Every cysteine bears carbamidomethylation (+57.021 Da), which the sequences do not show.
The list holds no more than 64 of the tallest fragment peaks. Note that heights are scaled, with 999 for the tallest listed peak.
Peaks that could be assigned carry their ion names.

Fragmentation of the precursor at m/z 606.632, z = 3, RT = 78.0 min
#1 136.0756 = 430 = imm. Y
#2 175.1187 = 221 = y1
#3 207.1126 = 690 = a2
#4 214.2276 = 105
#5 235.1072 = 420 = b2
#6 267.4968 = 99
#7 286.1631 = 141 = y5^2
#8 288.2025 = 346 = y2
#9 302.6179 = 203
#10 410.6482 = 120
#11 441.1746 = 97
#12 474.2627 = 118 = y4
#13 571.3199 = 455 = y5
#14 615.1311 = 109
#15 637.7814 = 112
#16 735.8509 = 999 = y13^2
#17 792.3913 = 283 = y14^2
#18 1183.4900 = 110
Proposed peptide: AYLPVNESFGFPGELR, carrying a sodium ion in place of a proton (+21.982 Da) at an undetermined site (uncertain, 40%); or something else (uncertain, 60%)
Neutral mass: 1816.874 Da

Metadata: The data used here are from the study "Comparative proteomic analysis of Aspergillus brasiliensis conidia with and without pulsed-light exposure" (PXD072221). Derived from Aspergillus brasiliensis CBS 101740. Shotgun proteomics compared Aspergillus brasiliensis conidia exposed to a high-fluence pulsed-light treatment (xenon lamp) with untreated conidia, to assess molecular alterations such as oxidative damage. Four biological replicates per condition, label-free. Sample conditions: strain: CBS 101740; material: conidia; treatment: pulsed light; dose: 1.24 J/cm2. The protein sample was treated with trypsin for digestion. Spectra from Q Exactive HF.